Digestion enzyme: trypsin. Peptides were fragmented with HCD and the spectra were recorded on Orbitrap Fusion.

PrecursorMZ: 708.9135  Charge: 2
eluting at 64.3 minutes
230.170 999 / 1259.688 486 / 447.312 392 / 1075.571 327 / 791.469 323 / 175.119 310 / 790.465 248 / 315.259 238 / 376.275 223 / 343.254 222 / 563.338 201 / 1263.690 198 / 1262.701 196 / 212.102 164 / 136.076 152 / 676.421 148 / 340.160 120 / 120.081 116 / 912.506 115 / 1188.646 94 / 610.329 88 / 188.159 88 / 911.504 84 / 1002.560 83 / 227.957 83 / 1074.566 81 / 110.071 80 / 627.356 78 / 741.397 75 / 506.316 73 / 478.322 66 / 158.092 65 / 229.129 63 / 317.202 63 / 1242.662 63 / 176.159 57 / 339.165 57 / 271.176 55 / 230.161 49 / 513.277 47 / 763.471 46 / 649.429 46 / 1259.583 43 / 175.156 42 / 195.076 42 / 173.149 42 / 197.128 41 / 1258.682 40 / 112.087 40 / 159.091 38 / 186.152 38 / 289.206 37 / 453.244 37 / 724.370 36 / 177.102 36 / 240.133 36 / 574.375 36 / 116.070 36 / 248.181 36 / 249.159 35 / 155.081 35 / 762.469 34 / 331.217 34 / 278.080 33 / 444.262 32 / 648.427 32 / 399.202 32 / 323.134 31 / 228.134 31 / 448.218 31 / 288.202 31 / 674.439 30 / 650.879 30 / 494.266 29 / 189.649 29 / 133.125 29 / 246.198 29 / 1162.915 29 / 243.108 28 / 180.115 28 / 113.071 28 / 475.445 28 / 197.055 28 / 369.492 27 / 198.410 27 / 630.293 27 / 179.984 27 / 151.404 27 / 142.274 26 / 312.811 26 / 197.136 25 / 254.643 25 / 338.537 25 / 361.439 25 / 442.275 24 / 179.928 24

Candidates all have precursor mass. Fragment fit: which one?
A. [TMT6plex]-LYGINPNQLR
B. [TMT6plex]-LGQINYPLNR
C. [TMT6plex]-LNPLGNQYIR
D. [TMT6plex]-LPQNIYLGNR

Option: A; peptide: [TMT6plex]-LYGINPNQLR.

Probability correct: 0.99
Peak identities:
immonium R-NH3: 112.087
immonium Y: 136.076
y1-NH3: 158.092
y1: 175.119
intact tag: 230.170
y2-NH3: 271.176
y2: 288.202
a1: 315.259
PNQ internal: 340.160
b1: 343.254
YGIN internal: 448.218
PNQL internal: 453.244
a2: 478.322
b2: 506.316
y4-NH3: 513.277
b3: 563.338
y5-NH3: 610.329
y5: 627.356
a4: 648.427
b4: 676.421
y6-NH3: 724.370
y6: 741.397
a5: 762.469
b5: 790.465
y8: 911.504
y9: 1074.566